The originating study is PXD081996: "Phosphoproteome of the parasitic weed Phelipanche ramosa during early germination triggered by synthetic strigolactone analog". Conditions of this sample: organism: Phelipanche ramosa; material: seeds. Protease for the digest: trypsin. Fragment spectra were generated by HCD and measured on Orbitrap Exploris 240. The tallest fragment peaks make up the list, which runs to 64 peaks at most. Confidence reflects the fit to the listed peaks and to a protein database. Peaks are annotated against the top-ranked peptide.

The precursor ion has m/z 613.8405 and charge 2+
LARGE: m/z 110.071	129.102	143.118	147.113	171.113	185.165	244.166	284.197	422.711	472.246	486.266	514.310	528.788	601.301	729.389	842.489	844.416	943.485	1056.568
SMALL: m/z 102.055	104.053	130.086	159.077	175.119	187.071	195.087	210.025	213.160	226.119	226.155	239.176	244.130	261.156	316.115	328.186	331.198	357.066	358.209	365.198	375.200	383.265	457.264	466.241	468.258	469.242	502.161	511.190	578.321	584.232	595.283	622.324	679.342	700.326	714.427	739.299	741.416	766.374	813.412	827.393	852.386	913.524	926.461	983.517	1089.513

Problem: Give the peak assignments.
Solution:
y7	844.416
b2	171.113
a2	143.118
y8	943.485
y9 2+	528.788
b3	284.197
y9	1056.568
y2	244.166
y6	729.389
y1-H2O	129.102
int. VL-CO	185.165
y8 2+	472.246
y1	147.113
y7 2+	422.711
y4	486.266
y10 2+	578.321
b9	983.517
y7-NH3	827.393
int. VL	213.160
int. LVD	328.186
y3	358.209
int. DK	244.130
y8-NH3	926.461
y2-H2O	226.155
y4-NH3	469.242
b7	741.416
y1-NH3	130.086
b4	383.265
y6 2+	365.198
y4-H2O	468.258

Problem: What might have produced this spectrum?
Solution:
1. AVLVDKDQNPK	0.99

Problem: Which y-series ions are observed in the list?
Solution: y1, y2, y3, y4, y6, y7, y8, y9 and y10.